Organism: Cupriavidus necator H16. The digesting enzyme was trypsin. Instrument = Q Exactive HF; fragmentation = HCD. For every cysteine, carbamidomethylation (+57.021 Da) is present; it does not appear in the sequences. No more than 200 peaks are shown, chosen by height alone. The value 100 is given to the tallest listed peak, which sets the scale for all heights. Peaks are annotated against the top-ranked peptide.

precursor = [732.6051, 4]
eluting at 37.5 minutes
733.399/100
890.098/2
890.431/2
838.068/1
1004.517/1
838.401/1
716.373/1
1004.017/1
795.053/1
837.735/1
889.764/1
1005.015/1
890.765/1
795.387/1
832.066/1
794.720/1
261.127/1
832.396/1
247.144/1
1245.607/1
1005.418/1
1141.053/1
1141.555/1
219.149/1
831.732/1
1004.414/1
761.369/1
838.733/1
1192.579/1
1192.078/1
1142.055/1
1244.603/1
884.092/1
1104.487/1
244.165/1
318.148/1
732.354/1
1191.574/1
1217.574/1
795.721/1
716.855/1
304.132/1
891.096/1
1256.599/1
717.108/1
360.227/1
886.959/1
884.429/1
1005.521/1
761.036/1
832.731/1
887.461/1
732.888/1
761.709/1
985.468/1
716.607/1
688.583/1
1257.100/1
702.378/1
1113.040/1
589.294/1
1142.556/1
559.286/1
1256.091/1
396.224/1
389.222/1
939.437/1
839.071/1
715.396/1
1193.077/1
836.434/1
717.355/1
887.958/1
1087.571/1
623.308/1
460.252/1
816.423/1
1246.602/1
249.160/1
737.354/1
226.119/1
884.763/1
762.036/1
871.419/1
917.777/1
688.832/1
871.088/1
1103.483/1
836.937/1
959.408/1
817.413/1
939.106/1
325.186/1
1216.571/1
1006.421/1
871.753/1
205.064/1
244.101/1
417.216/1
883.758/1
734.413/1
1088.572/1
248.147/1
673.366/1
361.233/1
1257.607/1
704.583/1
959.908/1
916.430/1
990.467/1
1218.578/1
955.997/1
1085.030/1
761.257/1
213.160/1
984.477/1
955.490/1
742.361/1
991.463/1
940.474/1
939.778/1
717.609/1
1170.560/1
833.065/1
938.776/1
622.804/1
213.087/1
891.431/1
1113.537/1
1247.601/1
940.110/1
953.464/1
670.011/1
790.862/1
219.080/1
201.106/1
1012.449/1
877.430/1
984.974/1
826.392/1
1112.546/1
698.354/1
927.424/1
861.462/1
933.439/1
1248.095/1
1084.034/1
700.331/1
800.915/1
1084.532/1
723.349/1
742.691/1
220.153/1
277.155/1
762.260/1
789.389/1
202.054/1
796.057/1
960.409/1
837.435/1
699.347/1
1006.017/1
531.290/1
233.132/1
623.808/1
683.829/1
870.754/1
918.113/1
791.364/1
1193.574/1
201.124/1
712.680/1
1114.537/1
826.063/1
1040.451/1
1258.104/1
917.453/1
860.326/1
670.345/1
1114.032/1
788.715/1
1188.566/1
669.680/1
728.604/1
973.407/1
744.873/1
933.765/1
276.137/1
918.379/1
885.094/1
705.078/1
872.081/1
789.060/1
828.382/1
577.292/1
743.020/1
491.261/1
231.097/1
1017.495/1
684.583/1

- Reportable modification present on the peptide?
  Yes, it is modified: oxidation on M2.

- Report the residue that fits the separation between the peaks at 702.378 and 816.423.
  The gap amounts to 114.045; the matching residue is asparagine (N) at residue mass 114.043.

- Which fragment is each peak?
  460.25,y4+
589.29,y5+ +E
702.38,y6+ +L
816.42,y7+ +N
1087.57,y10+ +ASI
800.92,y14++
836.43,y15++ +A
886.96,y16++ +T
955.49,y17++ +H
1004.02,y18++ +P
669.68,y18+++
1084.03,y19++ +C
1112.55,y20++ +G
1141.05,y21++ +G
761.04,y21+++
1191.57,y22++ +T
794.72,y22+++
1256.09,y23++ +E
837.74,y23+++
870.75,y24+++ +V
889.76,y25+++ +G
938.78,y26+++ +M(ox)
261.13,b2+ +IM(ox)
318.15,b3+ +G
417.22,b4+ +V
233.13,a2+
389.22,a4+
716.61,precursor-CH4SO++++
304.13,internal M(ox)GV
670.01,y18+++ isotope
670.35,y18+++ 2nd isotope
716.86,precursor-CH4SO++++ isotope
717.11,precursor-CH4SO++++ 2nd isotope
717.36,precursor-CH4SO++++ 3rd isotope
761.37,y21+++ isotope
761.71,y21+++ 2nd isotope
795.05,y22+++ isotope
795.39,y22+++ 2nd isotope
795.72,y22+++ 3rd isotope
836.94,y15++ isotope
837.44,y15++ 2nd isotope
838.07,y23+++ isotope
838.40,y23+++ 2nd isotope
838.73,y23+++ 3rd isotope
871.09,y24+++ isotope
871.42,y24+++ 2nd isotope
871.75,y24+++ 3rd isotope
887.46,y16++ isotope
887.96,y16++ 2nd isotope
890.10,y25+++ isotope
890.43,y25+++ 2nd isotope
890.77,y25+++ 3rd isotope
939.11,y26+++ isotope
939.44,y26+++ 2nd isotope
939.78,y26+++ 3rd isotope
956.00,y17++ isotope
1004.52,y18++ isotope
1005.02,y18++ 2nd isotope
1005.52,y18++ 3rd isotope
1084.53,y19++ isotope
1085.03,y19++ 2nd isotope
1088.57,y10+ isotope
1113.04,y20++ isotope
1113.54,y20++ 2nd isotope
1114.03,y20++ 3rd isotope
1141.56,y21++ isotope
1142.06,y21++ 2nd isotope
1142.56,y21++ 3rd isotope
1192.08,y22++ isotope
1192.58,y22++ 2nd isotope
1193.08,y22++ 3rd isotope
1256.60,y23++ isotope
1257.10,y23++ 2nd isotope
1257.61,y23++ 3rd isotope

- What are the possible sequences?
  IM(ox)GVETGGCPHTAIREDASINLEAVDR 0.99
Probably co-isolated: FVLVSEDDQADPK (2+, m/z 731.86): y2+ 244.17, b2+ 247.14, b3+ 360.23, y9+ 1004.41, y10+ 1103.48, y11+ 1216.57